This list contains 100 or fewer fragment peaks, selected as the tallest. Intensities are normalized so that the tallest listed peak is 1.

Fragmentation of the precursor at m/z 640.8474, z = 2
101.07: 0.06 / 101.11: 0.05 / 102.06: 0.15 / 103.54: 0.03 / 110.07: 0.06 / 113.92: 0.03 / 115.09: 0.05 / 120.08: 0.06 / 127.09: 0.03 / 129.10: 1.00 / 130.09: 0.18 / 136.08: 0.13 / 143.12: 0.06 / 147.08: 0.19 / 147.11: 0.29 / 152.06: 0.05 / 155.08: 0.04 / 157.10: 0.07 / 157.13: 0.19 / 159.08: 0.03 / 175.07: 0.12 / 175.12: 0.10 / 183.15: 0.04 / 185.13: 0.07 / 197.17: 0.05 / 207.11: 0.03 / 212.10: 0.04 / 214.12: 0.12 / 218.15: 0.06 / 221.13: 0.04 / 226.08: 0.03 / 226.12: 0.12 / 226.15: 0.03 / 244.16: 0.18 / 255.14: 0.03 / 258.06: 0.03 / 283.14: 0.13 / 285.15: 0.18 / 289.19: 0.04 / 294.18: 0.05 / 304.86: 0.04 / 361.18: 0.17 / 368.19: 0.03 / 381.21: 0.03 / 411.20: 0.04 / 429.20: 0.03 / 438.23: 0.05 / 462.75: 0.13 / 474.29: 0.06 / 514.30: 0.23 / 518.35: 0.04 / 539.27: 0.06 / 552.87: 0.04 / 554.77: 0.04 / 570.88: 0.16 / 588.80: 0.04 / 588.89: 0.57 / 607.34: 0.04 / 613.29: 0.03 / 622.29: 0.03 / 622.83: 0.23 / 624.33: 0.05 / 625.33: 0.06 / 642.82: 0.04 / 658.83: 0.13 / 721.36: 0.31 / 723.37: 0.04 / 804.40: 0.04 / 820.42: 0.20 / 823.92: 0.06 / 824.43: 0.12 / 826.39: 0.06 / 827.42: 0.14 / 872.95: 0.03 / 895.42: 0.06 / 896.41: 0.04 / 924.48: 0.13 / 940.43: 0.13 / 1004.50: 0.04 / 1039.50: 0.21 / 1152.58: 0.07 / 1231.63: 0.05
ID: KIVNSAQ(deam)TGSFK
Confidence: high, 95%
PTMs: deamidation on Q7
Chemical formula: C56H93N15O19
Precursor error: +2.4 ppm
Protein: ATP synthase F(0) complex subunit g, mitochondrial (ATP5MG, O75964)
Position in protein: 55-66
Species: Homo sapiens
Precursor neutral mass: 1279.680 Da
Residues whose order the peaks leave open: S5-Q7
Annotated peaks: 101.11 a_1; 120.08 imm F; 129.10 y_1-H2O; 130.09 y_1-NH3; 147.11 y_1; 294.18 y_2; 361.18 y_7-H2O^2; 381.21 y_3; 438.23 y_4; 539.27 y_5; 721.36 y_7-H2O; 826.39 y_8; 940.43 y_9; 1039.50 y_10; 1152.58 y_11

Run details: Organism of origin: Homo sapiens. Sample conditions: material: liver tissue; method: LC-MS/MS, Q Exactive HF. Digestion: trypsin. Fragmentation type: HCD.